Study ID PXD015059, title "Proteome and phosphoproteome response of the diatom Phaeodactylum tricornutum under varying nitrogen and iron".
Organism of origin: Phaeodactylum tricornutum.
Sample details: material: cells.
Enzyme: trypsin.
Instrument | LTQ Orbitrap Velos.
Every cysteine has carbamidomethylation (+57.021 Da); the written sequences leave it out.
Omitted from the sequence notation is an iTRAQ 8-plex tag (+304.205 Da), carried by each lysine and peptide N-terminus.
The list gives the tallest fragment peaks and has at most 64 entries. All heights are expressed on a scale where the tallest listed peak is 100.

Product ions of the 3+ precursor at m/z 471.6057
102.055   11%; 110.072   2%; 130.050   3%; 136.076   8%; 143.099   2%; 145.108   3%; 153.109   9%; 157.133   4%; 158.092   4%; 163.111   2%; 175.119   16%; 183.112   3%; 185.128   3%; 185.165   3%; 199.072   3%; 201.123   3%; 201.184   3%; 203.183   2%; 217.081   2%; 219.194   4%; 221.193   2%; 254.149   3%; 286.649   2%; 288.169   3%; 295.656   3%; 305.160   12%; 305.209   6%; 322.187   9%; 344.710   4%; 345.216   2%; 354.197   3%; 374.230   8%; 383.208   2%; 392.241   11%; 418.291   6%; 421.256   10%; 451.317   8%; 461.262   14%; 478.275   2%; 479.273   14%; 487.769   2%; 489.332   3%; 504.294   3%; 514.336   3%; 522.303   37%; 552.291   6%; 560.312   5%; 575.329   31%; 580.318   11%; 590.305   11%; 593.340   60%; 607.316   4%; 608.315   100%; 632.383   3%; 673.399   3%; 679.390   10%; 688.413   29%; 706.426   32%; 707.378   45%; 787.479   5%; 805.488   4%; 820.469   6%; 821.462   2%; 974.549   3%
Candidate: SSEVLATVFR
Chance of being right: 0.99
Elemental formula: C56[13C]7H105N16[15N]O19 | Mass error: -1.8 ppm | Share of listed intensity explained: 81% | Cleavages seen: 9 of 9 | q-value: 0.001 | Source protein: Aspartokinase (PHATRDRAFT_47956, B7G5H9) | Measured neutral mass: 1411.795 Da | Order not shown by the fragments: none
Ion assignments: 102.055 (immonium E), 157.133 (LA-CO internal), 158.092 (y1-NH3), 175.119 (y1), 183.112 (TV-H2O internal), 185.128 (LA internal), 199.072 (SE-H2O internal), 201.123 (TV internal), 217.081 (SE internal), 288.169 (y5-H2O++), 305.160 (y2-NH3), 322.187 (y2), 344.710 (y6-H2O++), 392.241 (b1), 421.256 (y3), 461.262 (b2-H2O), 479.273 (b2), 504.294 (y4-H2O), 522.303 (y4), 575.329 (y5-H2O), 580.318 (a3), 590.305 (b3-H2O), 593.340 (y5), 608.315 (b3), 679.390 (a4), 688.413 (y6-H2O), 706.426 (y6), 707.378 (b4), 787.479 (y7-H2O), 805.488 (y7), 820.469 (b5), 974.549 (b7-H2O)